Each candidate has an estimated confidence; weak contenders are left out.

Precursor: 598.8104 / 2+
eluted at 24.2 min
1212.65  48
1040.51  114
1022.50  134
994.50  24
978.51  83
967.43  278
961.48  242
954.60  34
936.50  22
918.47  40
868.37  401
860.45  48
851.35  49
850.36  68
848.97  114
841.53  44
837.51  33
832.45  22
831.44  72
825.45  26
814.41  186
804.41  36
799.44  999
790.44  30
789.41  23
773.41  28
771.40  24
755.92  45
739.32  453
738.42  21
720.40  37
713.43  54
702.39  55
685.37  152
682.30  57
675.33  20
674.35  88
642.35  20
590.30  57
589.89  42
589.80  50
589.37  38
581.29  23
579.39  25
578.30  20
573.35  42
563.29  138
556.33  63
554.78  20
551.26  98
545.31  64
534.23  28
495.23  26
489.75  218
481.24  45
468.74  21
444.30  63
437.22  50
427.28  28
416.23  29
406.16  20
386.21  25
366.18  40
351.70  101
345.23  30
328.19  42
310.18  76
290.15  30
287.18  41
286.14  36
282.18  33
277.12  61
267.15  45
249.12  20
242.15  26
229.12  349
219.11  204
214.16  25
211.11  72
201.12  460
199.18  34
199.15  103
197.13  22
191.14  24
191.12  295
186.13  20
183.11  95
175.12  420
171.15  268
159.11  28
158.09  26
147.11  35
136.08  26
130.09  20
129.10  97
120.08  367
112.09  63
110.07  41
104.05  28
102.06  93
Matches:
1. AFFEEELRR 99%
Elemental formula: C54H81N15O16 | Theoretical neutral mass: 1195.5986 Da | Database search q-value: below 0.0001 | Order taken from the database: L7-R8
Assigned peaks:
imm(E)	102.06
imm(R-NH3)	112.09
imm(F)	120.08
y1-NH3	158.09
y1	175.12
a2	191.12
b2	219.11
y4++	287.18
y5++	351.70
b3	366.18
int FEE	406.16
y6++	416.23
y3-NH3	427.28
y3	444.30
y7-NH3++	481.24
y7++	489.75
b4	495.23
y8-NH3++	554.78
y4-NH3	556.33
y8++	563.29
y4	573.35
p-H2O++	589.80
p-NH3++	590.30
y5-NH3	685.37
y5	702.39
y6-NH3	814.41
y6	831.44
y7-NH3	961.48
y7	978.51
b8	1022.50

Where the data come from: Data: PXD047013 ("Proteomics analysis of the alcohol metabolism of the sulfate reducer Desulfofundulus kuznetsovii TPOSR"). The sample material stems from Desulfofundulus sp. TPOSR. Recorded for this sample: strain: TPOSR (DSM 110707); genome: GCF_011393055.1; material: cells; treatment: lactate (20 mM) as electron donor; time: mid-exponential phase. Cleaved with trypsin. Mass spectrometer Orbitrap Exploris 480, fragmentation HCD.